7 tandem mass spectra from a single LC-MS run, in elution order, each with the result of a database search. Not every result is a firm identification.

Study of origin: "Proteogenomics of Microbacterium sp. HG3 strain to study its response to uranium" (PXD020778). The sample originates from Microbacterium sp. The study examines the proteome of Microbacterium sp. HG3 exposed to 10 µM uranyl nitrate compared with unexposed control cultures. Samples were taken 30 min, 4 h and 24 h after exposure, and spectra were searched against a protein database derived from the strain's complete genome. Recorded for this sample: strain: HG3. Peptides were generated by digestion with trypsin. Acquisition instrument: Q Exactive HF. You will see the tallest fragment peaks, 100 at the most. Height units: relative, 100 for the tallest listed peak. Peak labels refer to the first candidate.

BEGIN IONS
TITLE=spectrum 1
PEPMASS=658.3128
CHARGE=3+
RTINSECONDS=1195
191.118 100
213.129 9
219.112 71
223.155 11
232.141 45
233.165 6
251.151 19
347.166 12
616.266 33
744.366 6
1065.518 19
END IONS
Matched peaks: y2 (232.141), y3 (347.166), y6 (616.266), y7 (744.366), b2 (219.112), a2 (191.118)
Best match: AFLGDSPM[Oxidation]VASHKGPDDGR - high
Monoisotopic mass: 1971.9109 Da
Mass error: +2.9 ppm
Cleavages seen: 5 of 18
Order taken from the database: A1-F2, L3-H12, G14-D16, G18-R19

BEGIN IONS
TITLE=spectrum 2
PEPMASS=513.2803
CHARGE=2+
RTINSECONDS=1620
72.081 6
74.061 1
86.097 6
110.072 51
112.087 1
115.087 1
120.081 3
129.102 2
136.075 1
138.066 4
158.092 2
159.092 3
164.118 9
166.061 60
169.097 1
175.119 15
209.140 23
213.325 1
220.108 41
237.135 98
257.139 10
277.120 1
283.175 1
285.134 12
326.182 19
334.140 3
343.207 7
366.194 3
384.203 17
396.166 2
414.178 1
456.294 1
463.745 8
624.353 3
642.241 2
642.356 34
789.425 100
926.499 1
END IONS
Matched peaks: y1 (175.119), y3 (343.207), y4 (456.294), y6 (642.356), y7 (789.425), y8(2+) (463.745), b2 (237.135), b3 (384.203), y1-17 (158.092), y3-17 (326.182), b3-18 (366.194), a2 (209.140), internal PA (169.097), internal HF-28 (257.139), internal FE (277.120), internal HF (285.134), internal FEG (334.140), internal HFE-18 (396.166), internal HFE (414.178), imm(V) (72.081), imm(L/I) (86.097), imm(H) (110.072), imm(R-17) (112.087), imm(F) (120.081)
Best match: VHFEGLPAR - very high
Monoisotopic mass: 1024.5454 Da
Mass error: +0.6 ppm
Cleavages seen: 6 of 8
Order taken from the database: E4-G5, P7-A8

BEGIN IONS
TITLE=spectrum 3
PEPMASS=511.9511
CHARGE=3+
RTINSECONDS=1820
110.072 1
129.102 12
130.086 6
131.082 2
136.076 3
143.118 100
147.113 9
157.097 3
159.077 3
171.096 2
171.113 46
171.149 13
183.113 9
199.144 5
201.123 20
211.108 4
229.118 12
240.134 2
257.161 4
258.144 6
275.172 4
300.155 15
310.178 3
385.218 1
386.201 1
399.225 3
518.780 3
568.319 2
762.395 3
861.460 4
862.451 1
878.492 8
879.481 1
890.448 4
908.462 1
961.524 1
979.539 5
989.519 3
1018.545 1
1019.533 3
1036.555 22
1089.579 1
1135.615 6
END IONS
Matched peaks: y1 (147.113), y2 (275.172), y7 (878.492), y8 (979.539), y9 (1036.555), y9(2+) (518.780), y10 (1135.615), y10(2+) (568.319), b2 (171.113), b3 (300.155), b4 (399.225), y1-18 (129.102), y1-17 (130.086), y2-18 (257.161), y2-17 (258.144), y3-18 (385.218), y3-17 (386.201), y7-17 (861.460), y8-18 (961.524), y9-18 (1018.545), y9-17 (1019.533), a2 (143.118), internal GT-28 (131.082), internal VG (157.097), internal GT (159.077), internal VV-28 (171.149), internal VV (199.144), internal EV-28 (201.123), internal EV-18 (211.108), internal EV (229.118), imm(Y) (136.076)
Best match: GLEVVGTGYRVQQK - very high
Monoisotopic mass: 1532.8311 Da
Mass error: +0.2 ppm
Cleavages seen: 8 of 13
Order taken from the database: G1-L2, G8-Q12

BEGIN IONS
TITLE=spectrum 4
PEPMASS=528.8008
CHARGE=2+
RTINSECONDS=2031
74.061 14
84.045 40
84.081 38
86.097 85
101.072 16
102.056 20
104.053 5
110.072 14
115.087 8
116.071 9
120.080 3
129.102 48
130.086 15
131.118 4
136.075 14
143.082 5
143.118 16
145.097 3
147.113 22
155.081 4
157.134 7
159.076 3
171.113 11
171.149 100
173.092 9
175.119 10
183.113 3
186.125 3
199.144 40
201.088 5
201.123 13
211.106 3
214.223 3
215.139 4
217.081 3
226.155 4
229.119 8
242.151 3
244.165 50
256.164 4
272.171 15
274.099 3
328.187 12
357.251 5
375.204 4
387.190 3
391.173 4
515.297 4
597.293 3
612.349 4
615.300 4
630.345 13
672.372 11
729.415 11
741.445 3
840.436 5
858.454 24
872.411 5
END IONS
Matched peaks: y1 (147.113), y2 (244.165), y3 (357.251), y6 (630.345), y7 (729.415), y8 (858.454), b2 (199.144), b3 (328.187), y1-18 (129.102), y1-17 (130.086), y2-18 (226.155), a2 (171.149), internal GT (159.076), internal VE-28 (201.123), internal VE-18 (211.106), internal TD (217.081), internal VE (229.119), internal EVGT (387.190), imm(T) (74.061), imm(E-18) (84.045), imm(K-17) (84.081), imm(L/I) (86.097), imm(E) (102.056)
Best match: VVEVGTDIPK - very high
Monoisotopic mass: 1055.5863 Da
Mass error: +0.7 ppm
Cleavages seen: 6 of 9
Order taken from the database: G5-D7

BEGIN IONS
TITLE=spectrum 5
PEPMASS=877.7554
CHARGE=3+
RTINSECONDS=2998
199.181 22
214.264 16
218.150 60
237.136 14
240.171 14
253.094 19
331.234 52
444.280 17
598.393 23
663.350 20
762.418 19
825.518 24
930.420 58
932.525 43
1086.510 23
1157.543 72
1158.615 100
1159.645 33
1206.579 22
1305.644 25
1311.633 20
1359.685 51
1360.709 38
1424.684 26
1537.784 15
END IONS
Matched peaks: y3 (331.234), y6 (663.350), y7 (762.418), y9 (932.525), y11 (1158.615), y14 (1359.685), b2 (253.094)
Best match: HDARTDM[Oxidation]C[Carbamidomethyl]VGIGGSPEGIVTAC[Carbamidomethyl]AIK - moderate; or HNARTDM[Oxidation]C[Carbamidomethyl]VGIGGSPEGIVTAC[Carbamidomethyl]AIK as its M+1 isotope - very low

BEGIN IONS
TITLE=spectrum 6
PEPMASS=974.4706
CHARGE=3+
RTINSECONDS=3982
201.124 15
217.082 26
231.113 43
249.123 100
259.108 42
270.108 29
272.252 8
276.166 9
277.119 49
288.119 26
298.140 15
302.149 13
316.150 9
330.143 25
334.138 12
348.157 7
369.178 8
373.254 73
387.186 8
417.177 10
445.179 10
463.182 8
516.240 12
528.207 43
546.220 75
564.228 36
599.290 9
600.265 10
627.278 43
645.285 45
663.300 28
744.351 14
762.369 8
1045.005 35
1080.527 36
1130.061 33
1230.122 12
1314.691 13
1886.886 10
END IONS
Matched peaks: y3 (373.254), y11 (1314.691), y18(2+) (1045.005), y19(2+) (1080.527), y20(2+) (1130.061), y22(2+) (1230.122), b2 (277.119), b3 (348.157), b4 (463.182), b5 (564.228), b6 (663.300), b7 (762.369), b2-18 (259.108), b3-18 (330.143), b5-18 (546.220), b6-18 (645.285), b7-18 (744.351), a2 (249.123), internal TV (201.124), internal DT (217.082), internal ADT-18 (270.108), internal ADT (288.119), internal DTV-18 (298.140), internal DTV (316.150), internal FAD (334.138), internal ADTV (387.186)
Best match: EFADTVVAPQAYEADRTHTLSMDVVR - high
Monoisotopic mass: 2920.4025 Da
Mass error: -4.3 ppm
Cleavages seen: 9 of 25
Order taken from the database: E1-F2, P9-D15, R16-D23, V24-R26

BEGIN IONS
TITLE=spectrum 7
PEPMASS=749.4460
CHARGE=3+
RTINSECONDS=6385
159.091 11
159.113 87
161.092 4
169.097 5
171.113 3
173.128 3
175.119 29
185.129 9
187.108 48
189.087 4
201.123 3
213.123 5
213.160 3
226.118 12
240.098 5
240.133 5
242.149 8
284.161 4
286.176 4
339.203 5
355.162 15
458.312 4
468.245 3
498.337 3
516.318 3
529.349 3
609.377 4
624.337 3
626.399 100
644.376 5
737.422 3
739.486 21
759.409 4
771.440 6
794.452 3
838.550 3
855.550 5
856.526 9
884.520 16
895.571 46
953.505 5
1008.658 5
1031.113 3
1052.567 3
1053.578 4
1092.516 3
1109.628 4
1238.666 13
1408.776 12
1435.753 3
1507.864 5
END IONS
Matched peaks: y1 (175.119), y4 (458.312), y5 (529.349), y6 (626.399), y7 (739.486), y8 (838.550), y9 (895.571), y10 (1008.658), b2 (187.108), b3 (286.176), b7 (771.440), b8 (884.520), b10 (1109.628), b11 (1238.666), b13 (1408.776), b14 (1507.864), y6-17 (609.377), b2-18 (169.097), a2 (159.113), a8 (856.526), internal LG (171.113), internal VI (213.160), internal PQ (226.118), internal PAA (240.133), internal AAV (242.149), internal LPQ (339.203), internal PQE (355.162), internal LPQE (468.245), internal PQELGV (624.337)
Best match: SVVDTLRLPQELGVIPAAVLR - very high
Monoisotopic mass: 2245.3158 Da
Mass error: +0.2 ppm
Cleavages seen: 13 of 20
Order taken from the database: S1-V2, D4-R7, P9-Q10, A18-L20